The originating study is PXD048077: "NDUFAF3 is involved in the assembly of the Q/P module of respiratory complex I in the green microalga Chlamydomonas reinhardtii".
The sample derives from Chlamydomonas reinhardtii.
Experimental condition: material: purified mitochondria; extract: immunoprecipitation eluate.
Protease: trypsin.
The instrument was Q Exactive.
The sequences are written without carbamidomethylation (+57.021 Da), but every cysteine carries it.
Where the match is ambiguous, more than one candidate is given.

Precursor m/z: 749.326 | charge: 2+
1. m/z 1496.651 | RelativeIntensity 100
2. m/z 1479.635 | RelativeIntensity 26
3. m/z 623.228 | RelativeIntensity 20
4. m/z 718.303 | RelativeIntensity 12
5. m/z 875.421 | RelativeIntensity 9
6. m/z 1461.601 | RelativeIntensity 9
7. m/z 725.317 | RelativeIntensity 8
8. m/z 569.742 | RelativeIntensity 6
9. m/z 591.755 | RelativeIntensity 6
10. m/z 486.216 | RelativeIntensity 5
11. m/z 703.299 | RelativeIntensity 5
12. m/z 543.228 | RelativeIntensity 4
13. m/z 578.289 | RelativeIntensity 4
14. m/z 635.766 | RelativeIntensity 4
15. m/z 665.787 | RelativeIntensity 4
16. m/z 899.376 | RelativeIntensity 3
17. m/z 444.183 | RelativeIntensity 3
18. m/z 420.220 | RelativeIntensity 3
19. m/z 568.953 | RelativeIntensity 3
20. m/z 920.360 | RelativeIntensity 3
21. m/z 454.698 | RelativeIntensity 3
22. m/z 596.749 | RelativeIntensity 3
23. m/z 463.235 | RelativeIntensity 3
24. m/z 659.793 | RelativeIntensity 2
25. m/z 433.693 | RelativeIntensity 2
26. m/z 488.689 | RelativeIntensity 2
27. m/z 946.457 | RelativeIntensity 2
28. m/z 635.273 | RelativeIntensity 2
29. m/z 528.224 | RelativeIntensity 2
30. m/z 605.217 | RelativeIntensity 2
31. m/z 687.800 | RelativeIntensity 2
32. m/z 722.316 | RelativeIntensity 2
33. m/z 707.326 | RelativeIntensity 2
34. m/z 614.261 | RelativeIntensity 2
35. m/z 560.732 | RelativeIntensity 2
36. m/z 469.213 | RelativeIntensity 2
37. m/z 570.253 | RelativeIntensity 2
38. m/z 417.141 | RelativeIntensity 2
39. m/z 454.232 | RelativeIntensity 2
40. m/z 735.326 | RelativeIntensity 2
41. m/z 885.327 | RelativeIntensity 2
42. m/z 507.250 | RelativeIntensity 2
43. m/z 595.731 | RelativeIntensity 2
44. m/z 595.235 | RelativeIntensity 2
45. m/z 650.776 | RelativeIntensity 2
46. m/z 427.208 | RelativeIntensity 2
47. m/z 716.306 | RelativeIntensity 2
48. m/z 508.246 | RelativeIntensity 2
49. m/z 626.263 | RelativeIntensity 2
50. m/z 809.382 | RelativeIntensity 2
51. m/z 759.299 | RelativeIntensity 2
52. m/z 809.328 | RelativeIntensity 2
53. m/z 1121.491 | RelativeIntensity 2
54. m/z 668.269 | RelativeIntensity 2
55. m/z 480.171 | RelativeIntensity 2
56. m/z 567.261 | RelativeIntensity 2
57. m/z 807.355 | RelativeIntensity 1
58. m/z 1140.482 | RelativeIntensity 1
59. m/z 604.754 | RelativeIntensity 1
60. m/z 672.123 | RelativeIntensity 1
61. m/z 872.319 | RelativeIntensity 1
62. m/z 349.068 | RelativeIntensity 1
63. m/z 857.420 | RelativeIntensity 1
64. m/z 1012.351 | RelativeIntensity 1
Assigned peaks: 420.22: y4, 507.25: y5, 578.29: y6, 707.33: y7, 875.42: y9, 946.46: y10, 543.23: y11++, 591.76: y12++, 635.27: y13++, 623.23: b6, 920.36: b9, 857.42: y9-H2O, 626.26: y13-H2O++, 605.22: b6-H2O
ID: DLSPDAPAEASTSGR with an aluminium ion in place of three protons (+23.958 Da) (unlocalised)
Chance of being right: 0.90
Precursor neutral mass: 1496.637 Da